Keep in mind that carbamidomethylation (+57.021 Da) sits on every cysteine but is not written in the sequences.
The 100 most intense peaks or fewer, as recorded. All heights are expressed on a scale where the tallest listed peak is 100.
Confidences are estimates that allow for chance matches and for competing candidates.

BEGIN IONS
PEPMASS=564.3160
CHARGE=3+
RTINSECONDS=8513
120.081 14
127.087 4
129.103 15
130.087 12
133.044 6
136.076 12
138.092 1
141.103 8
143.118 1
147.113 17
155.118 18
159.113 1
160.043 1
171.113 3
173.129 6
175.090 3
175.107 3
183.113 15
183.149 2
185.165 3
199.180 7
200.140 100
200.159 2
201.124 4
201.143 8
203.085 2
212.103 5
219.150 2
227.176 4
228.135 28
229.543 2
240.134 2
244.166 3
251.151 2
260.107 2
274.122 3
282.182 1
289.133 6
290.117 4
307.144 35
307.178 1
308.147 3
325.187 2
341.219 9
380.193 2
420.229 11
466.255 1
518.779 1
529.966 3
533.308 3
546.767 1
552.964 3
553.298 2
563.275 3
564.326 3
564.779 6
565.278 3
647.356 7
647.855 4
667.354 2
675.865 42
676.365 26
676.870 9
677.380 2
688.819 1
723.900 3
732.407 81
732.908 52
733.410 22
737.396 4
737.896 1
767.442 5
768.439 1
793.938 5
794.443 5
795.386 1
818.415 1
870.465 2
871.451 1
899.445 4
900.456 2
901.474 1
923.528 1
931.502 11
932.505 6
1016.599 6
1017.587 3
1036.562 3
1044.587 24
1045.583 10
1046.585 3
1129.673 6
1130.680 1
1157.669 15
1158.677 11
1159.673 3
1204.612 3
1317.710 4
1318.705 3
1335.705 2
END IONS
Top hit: NILGGTVFREAIICK
How sure: 0.99
Theoretical neutral mass: 1689.9236 Da | Precursor error: +1.5 ppm | Intensity explained: 68% | Backbone bonds with an ion: 8 of 14 | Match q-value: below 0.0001 | Observed mass: 1689.926 Da
Assigned peaks: immonium F 120.081, y1-H2O 129.103, y1-NH3 130.087, immonium C(cam) 133.044, int LG-CO 143.118, y1 147.113, int LG 171.113, int TV-CO 173.129, int TV-H2O 183.113, int IL-CO 199.180, a2 200.140, int TV 201.124, a2 M+1 201.143, int IL 227.176, b2 228.135, int IC 274.122, y2-H2O 289.133, y2-NH3 290.117, y2 307.144, y2 M+1 308.147, b3 341.219, y3 420.229, y4 533.308, y11(2+) 647.356, y11(2+) M+1 647.855, y12-NH3(2+) 667.354, y12(2+) 675.865, y12(2+) M+1 676.365, y12(2+) M+2 676.870, y13-NH3(2+) 723.900, y13(2+) 732.407, y13(2+) M+1 732.908, y13(2+) M+2 733.410, y8 1036.562

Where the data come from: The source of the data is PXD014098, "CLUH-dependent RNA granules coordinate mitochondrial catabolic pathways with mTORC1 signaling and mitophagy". The sample was prepared from Mus musculus. Recorded for this sample: material: primary hepatocytes; genotype: liver-specific Cluh knockout. Proteolysis was carried out with trypsin. Instrument: Q Exactive (fragmentation by HCD).